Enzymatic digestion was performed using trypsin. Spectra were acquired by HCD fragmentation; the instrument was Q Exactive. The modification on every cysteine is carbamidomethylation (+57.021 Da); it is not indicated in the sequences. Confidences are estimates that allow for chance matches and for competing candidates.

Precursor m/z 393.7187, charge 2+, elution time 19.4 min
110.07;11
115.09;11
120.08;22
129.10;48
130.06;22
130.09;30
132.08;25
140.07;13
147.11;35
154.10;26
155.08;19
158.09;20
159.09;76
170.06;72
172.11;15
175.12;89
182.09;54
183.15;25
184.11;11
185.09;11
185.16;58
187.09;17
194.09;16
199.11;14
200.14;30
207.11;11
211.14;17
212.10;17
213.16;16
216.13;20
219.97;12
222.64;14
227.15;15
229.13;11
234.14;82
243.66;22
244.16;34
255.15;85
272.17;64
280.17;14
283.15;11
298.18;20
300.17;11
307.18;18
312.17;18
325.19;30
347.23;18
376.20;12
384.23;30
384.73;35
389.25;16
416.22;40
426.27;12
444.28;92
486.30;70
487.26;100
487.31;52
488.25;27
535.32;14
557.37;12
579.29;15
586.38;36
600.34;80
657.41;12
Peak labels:
y(1): 175.12
y(2): 272.17
y(4): 416.22
y(5): 487.26
y(6): 600.34
b(2): 300.17
y(1)-NH3: 158.09
y(2)-NH3: 255.15
y(3)-NH3: 312.17
imm(W): 159.09
Proposed peptides:
1. WLASGPR: 99%
PTMs: none
Calculated mass: 785.4184 Da
Mass error: +5.6 ppm
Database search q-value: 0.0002
Order taken from the database: S4-G5